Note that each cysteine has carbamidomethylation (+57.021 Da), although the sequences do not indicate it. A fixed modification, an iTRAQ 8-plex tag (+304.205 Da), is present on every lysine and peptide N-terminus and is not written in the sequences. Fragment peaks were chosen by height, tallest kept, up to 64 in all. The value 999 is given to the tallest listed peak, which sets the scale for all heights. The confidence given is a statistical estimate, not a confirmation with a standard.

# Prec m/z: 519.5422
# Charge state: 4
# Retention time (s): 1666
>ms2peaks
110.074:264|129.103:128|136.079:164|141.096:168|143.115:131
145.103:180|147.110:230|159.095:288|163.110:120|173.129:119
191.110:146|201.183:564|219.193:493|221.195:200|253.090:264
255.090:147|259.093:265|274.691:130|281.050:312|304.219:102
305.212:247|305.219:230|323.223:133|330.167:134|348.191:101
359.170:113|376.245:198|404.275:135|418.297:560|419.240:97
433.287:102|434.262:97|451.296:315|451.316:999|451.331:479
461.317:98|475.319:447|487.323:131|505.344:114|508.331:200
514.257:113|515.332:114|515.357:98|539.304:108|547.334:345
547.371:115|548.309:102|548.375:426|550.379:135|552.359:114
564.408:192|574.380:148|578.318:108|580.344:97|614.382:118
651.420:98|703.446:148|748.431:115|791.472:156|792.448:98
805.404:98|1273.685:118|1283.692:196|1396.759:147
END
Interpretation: LGVEVTGAHDLMPK (confidence 99%)
Elemental formula: C78[13C]14H155N23[15N]2O26S
Theoretical neutral mass: 2074.1706 Da
Intensity explained: 31%
Marked peaks: y1+ = 451.32, y2+ = 548.38, y2++ = 274.69, y9+ = 1273.69, b1+ = 418.30, b2+ = 475.32, b3+ = 574.38, b10+ = 1283.69, b11+ = 1396.76, y8-NH3++ = 578.32, internal EVT = 330.17, imm(H) = 110.07, cleaved tag = 305.21

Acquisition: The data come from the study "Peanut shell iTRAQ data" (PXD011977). Species of origin: Arachis hypogaea. Conditions of this sample: run type: fraction series; material: shell; extract: high-pH reversed-phase peptide fraction; itraq channels: mixed treatment conditions. Protein digestion was performed with trypsin. The peptides were measured on TripleTOF 5600.